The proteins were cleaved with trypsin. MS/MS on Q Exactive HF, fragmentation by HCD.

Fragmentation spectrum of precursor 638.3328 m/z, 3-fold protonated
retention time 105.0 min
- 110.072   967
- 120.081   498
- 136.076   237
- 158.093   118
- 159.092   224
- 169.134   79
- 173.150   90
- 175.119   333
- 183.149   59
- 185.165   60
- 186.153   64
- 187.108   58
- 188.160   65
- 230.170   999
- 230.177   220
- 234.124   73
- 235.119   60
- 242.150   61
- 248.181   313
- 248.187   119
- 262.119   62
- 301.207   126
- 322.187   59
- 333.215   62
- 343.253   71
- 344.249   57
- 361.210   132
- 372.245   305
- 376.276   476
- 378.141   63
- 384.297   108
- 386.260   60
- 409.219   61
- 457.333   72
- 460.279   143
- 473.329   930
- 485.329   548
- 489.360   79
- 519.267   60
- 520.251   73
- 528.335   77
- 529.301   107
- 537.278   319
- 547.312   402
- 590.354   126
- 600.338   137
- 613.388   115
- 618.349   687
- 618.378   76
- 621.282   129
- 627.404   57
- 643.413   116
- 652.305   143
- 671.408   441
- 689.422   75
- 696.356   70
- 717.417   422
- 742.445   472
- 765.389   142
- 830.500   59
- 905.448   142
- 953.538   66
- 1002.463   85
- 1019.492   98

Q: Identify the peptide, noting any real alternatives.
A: [TMT6plex]-MVSAVLNGM[Oxidation]LDQSFR, very strong, 99%

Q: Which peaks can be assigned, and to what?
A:
imm F	120.081
y1-NH3	158.093
y1	175.119
whole tag	230.170
y2	322.187
a1	333.215
b1	361.210
y3	409.219
b2	460.279
y4-H2O	519.267
y4-NH3	520.251
b3-H2O	529.301
y4	537.278
b3	547.312
a4	590.354
b4-H2O	600.338
b4	618.349
y5	652.305
a5	689.422
b5	717.417
y6	765.389
b6	830.500
y8-CH4SO	905.448
y9-CH4SO	1019.492

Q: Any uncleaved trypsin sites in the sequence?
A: Missed cleavages: none.

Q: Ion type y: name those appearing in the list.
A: y1, y2, y3, y4, y5 and y6.